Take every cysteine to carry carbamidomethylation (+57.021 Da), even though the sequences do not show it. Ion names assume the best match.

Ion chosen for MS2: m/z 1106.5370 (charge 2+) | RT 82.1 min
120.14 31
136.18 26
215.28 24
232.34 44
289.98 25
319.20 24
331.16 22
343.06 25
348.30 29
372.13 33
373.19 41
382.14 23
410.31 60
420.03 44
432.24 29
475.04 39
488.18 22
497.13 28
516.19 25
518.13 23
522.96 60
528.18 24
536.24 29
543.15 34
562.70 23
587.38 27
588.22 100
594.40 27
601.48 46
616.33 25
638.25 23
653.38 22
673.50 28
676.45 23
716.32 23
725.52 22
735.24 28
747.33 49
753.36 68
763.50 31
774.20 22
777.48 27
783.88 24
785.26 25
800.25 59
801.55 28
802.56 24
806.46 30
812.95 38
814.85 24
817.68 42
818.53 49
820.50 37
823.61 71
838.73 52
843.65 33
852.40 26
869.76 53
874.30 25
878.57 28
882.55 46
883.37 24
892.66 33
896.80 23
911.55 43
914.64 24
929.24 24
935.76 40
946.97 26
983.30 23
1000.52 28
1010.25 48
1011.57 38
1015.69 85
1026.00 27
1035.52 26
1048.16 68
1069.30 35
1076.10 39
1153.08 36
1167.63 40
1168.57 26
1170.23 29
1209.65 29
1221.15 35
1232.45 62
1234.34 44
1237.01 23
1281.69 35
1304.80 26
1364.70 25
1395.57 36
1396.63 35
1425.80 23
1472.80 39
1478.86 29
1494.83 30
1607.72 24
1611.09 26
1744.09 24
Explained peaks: y2 (232.34) | y3 (319.20) | y6 (638.25) | y7 (753.36) | y8 (852.40) | y11 (1167.63) | y12 (1281.69) | y13 (1395.57) | y14 (1494.83) | y15 (1607.72) | b4 (420.03) | b8 (817.68) | b5-H2O (516.19) | b6-H2O (587.38) | b6-NH3 (588.22) | b9-NH3 (914.64) | imm. F (120.14) | y11 M+1 (1168.57) | y13 M+1 (1396.63)
Leading candidate: SGFQNALVNNITTVDDGFSGR
Estimated confidence: confident
PTMs: none | Molecular formula: C94H146N28O34 | Theoretical neutral mass: 2211.0556 Da | Backbone bonds with an ion: 11 of 20 | Observed mass: 2211.059 Da

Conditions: The specimen is from Methylorubrum extorquens PA1. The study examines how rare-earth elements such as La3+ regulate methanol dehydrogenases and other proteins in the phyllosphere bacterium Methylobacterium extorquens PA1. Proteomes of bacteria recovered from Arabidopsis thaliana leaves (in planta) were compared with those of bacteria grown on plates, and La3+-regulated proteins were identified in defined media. Sample conditions: strain: PA1; material: bacterial cells. Digestion of the proteins employed trypsin. Mass spectrometer Orbitrap Fusion, fragmentation HCD. Fragments were measured at unit resolution, so match them within 0.5 m/z.